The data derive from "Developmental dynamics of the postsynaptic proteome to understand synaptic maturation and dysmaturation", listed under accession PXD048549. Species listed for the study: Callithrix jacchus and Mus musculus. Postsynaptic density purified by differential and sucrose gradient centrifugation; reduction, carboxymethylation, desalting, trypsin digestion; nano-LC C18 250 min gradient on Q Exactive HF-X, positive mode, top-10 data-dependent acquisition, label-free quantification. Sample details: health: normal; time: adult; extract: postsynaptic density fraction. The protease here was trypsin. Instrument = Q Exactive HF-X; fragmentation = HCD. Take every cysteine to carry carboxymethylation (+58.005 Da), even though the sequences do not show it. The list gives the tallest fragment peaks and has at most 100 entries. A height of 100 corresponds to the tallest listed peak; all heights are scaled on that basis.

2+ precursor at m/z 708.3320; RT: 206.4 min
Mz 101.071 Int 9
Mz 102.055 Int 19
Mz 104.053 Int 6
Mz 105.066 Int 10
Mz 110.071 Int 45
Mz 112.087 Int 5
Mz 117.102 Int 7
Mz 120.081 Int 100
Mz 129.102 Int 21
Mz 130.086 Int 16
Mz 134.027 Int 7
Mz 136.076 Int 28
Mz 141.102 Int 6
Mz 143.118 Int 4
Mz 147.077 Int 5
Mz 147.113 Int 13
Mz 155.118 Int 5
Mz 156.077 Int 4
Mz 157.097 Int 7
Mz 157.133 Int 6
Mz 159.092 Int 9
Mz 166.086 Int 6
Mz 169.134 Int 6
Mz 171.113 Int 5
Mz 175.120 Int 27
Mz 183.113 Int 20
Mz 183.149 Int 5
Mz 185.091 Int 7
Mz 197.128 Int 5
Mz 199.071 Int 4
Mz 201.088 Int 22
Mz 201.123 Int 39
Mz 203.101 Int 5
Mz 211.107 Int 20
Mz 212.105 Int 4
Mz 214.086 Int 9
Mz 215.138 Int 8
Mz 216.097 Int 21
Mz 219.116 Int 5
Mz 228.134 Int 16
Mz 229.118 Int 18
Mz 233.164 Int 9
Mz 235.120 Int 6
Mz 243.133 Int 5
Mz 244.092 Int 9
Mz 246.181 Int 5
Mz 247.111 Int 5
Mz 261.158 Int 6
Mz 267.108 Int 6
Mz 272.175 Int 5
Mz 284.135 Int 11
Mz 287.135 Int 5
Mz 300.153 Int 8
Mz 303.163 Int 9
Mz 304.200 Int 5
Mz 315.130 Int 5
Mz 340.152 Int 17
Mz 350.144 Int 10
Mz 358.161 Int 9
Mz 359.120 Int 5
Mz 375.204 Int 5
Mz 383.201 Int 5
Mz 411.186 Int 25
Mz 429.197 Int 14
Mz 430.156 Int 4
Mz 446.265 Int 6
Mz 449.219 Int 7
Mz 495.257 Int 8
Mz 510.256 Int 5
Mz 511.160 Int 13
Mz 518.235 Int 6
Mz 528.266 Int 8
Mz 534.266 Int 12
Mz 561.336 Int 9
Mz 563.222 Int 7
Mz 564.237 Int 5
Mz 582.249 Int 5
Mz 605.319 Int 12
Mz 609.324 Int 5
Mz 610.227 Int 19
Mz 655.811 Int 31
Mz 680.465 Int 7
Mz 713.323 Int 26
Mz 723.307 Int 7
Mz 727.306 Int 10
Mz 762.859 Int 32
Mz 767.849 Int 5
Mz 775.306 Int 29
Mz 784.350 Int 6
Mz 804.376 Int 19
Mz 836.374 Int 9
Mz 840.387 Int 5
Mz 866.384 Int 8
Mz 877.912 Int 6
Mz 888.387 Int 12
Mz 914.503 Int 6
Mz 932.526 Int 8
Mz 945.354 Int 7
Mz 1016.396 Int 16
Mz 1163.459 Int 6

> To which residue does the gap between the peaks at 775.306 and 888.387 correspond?
A residue mass of 113.084, that of leucine or isoleucine (L/I), matches the observed gap of 113.081.

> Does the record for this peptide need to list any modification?
No, there is none to report.

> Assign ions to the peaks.
102.055 → a1
110.071 → H immonium
120.081 → F immonium
166.086 → y1
201.123 → a2
211.107 → b2-18
229.118 → b2
300.153 → int VEA
340.152 → b3-18
350.144 → int PDH
358.161 → b3
411.186 → b4-18
429.197 → b4
510.256 → b5-18
511.160 → int PDHC
528.266 → b5
563.222 → y4
610.227 → int PDHCV
775.306 → y6
888.387 → y7

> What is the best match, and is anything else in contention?
EVEAVIPDHCVF [99%]

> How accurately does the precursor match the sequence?
The theoretical value, m/z 708.3292, yields a relative error of +3.9 ppm.